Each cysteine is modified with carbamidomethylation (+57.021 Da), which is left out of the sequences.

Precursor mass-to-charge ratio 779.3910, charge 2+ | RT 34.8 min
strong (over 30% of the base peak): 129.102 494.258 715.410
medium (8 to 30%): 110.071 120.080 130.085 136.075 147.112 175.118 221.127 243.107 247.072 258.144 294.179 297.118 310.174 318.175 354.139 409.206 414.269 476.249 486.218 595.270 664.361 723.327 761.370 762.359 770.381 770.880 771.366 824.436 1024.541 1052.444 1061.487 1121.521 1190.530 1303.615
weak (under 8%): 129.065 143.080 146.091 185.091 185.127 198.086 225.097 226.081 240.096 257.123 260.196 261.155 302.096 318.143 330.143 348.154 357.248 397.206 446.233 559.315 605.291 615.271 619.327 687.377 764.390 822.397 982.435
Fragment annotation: 147.112 y1 +K | 261.155 y2 +N | 318.175 y3 +G | 446.233 y4 +Q | 559.315 y5 +L | 687.377 y6 +Q | 824.436 y7 +H | 1024.541 y9 +SL | 243.107 b2 +QN | 129.102 y1-H2O | 130.085 y1-NH3 | 225.097 b2-H2O | 226.081 b2-NH3 | 297.118 b3-NH3 | 354.139 b4-NH3 | 982.435 b9-NH3 | 770.381 precursor-H2O²⁺ | 770.880 precursor-NH3²⁺ | 110.071 immonium H | 136.075 immonium Y
Best hit: QNAGYSLHQLQGNK
ID confidence: 99%
Lower-ranked matches: n/a
Modifications: none
Formula: C66H104N22O22
Calculated monoisotopic mass: 1556.7696 Da
Mass error: -1.4 ppm
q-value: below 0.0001
Measured neutral mass: 1556.767 Da
Probable second peptide in the scan: QQLESSMHTELEK, 2+, precursor 780.37. Ions: 257.123 b2 | 619.327 y5 | 1061.487 y9 | 1190.530 y10 | 1303.615 y11

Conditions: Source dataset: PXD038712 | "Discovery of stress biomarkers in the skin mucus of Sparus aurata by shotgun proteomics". Taxonomy: Sparus aurata. Conditions of this sample: material: skin mucus; treatment: hypoxia. Enzyme used for proteolysis: trypsin. Instrument | Q Exactive.